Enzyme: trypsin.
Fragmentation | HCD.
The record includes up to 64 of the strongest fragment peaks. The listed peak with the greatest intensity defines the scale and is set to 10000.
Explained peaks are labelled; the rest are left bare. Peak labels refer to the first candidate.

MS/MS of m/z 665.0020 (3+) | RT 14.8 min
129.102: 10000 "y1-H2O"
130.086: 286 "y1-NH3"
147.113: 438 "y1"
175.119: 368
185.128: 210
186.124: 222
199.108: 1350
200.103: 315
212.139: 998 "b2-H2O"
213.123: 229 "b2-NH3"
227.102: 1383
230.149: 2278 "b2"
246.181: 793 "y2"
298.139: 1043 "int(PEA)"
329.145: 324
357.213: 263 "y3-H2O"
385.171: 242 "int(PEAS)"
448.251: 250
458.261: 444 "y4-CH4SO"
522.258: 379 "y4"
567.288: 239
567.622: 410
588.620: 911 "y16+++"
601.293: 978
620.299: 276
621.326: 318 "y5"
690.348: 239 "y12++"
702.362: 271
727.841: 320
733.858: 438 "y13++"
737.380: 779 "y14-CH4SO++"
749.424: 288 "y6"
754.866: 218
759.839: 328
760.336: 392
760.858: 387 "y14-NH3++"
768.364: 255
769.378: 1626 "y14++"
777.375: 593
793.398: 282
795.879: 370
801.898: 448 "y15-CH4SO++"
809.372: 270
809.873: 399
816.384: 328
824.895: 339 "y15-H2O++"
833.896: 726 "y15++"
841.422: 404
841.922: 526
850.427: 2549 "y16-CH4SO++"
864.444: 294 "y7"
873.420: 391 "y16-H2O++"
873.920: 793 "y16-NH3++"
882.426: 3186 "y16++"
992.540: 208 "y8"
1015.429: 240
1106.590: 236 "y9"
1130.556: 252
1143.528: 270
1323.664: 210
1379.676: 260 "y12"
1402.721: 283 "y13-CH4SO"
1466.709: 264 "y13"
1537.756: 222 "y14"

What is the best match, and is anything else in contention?
TKPEASGSENKDKVM[Oxidation]EVK [almost certain, 99%]